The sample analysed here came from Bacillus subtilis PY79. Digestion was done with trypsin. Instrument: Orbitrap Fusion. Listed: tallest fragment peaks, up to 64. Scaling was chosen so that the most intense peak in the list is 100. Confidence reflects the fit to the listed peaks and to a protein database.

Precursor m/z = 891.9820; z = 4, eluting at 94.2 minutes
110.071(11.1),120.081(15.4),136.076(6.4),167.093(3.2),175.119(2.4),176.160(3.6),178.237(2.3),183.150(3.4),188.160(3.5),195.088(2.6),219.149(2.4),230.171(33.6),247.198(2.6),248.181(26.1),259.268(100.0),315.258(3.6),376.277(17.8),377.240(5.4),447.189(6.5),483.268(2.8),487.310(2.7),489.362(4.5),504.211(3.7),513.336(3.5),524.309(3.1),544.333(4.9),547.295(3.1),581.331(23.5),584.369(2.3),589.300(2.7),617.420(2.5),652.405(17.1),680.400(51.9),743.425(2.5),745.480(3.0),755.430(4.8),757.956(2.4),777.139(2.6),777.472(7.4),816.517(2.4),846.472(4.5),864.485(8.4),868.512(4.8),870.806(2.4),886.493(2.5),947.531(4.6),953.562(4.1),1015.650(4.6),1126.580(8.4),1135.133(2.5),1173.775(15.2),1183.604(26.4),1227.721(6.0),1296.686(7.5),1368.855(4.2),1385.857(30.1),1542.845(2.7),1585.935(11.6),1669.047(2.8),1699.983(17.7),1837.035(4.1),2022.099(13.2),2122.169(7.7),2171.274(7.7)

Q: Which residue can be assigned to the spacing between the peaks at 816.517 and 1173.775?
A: The difference is 357.258, which corresponds to lysine (K) with a TMT 6/10/11-plex tag, residue mass 357.258.

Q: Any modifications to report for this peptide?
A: Yes - a TMT 6/10/11-plex tag on the N-terminus, a TMT 6/10/11-plex tag on K21 and a TMT 6/10/11-plex tag on K26.

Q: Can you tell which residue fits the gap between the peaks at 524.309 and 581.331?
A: Subtraction gives 57.022, which matches the residue mass of glycine (G) (57.021).

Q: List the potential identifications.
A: (tmt)-FFGVPSFDGIFVEGHNAEPDK(tmt)AQQIK(tmt) (confidence 0.99)

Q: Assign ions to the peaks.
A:
- 110.071: imm H
- 120.081: imm F
- 167.093: internal GH-CO
- 195.088: internal GH
- 230.171: tag ion
- 376.277: y1
- 377.240: b1
- 447.189: internal PSFD
- 489.362: y2
- 504.211: internal PSFDG
- 524.309: b2
- 544.333: internal DK(tmt)A
- 581.331: b3
- 617.420: y3
- 652.405: a4
- 680.400: b4
- 745.480: y4
- 757.956: y9++
- 816.517: y5
- 846.472: b6-H2O
- 864.485: b6
- 947.531: y13++
- 1126.580: b8
- 1135.133: y16++
- 1173.775: y6
- 1183.604: b9
- 1296.686: b10
- 1385.857: y8
- 1585.935: y10
- 1699.983: y11
- 1837.035: y12
- 2122.169: y15